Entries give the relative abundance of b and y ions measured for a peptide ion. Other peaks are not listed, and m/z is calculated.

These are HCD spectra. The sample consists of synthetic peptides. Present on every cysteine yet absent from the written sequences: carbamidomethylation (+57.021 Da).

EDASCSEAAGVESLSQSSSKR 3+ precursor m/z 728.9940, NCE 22
245.077 11 b2
316.114 8 b3
403.146 2 b4
554.783 4 y10 2+
632.828 21 y12 2+
668.347 20 y13 2+
703.865 34 y14 2+
768.387 24 y15 2+
811.903 100 y16 2+
891.918 50 y17 2+
935.434 42 y18 2+
970.953 20 y19 2+
1028.466 4 y20 2+

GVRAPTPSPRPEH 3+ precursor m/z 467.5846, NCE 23
156.077 33 y1
157.097 4 b2
241.148 9 b5 2+
291.672 14 b6 2+
313.198 3 b3
318.167 11 y5 2+
340.198 13 b7 2+
382.172 2 y3
383.714 14 b8 2+
384.235 3 b4
410.209 54 y7 2+
509.259 2 y9 2+
510.291 5 b10 2+
538.273 1 y4
544.778 3 y10 2+
558.817 2 b11 2+
582.336 53 b6
622.828 2 y11 2+
623.339 100 b12 2+
635.326 48 y5
722.358 15 y6
766.421 5 b8
819.411 36 y7
920.458 1 y8

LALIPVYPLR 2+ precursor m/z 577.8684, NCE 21
185.128 3 b2
298.213 34 b3
372.724 12 y6 2+
385.256 1 y3
411.297 33 b4
429.266 3 y7 2+
485.808 1 y8 2+
508.349 1 b5
521.326 1 y9 2+
548.319 1 y4
607.418 1 b6
647.388 1 y5
744.440 100 y6
770.481 1 b7
857.524 4 y7
970.608 3 y8
1041.646 1 y9

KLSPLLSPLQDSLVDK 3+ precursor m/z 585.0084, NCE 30
147.113 9 y1
242.186 3 b2
262.140 22 y2
270.181 2 b5 2+
281.166 1 y5 2+
326.723 3 b6 2+
329.218 8 b3
370.239 10 b7 2+
402.709 4 y7 2+
418.766 6 b8 2+
459.251 3 y8 2+
474.292 6 y4
475.308 3 b9 2+
507.777 100 y9 2+
539.355 52 b5
551.293 25 y10 2+
561.324 20 y5
652.439 57 b6
676.351 48 y6
712.903 1 y13 2+
739.471 68 b7
804.410 71 y7
836.524 2 b8
917.494 27 y8
949.608 13 b9
1014.547 45 y9
1077.667 1 b10
1101.579 11 y10
1214.663 1 y11

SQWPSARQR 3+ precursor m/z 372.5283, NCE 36
175.119 26 y1
216.098 20 b2
265.662 4 y4 2+
303.178 9 y2
309.178 12 y5 2+
357.704 100 y6 2+
450.744 20 y7 2+
459.279 1 y3
530.316 2 y4
617.348 9 y5
714.401 12 y6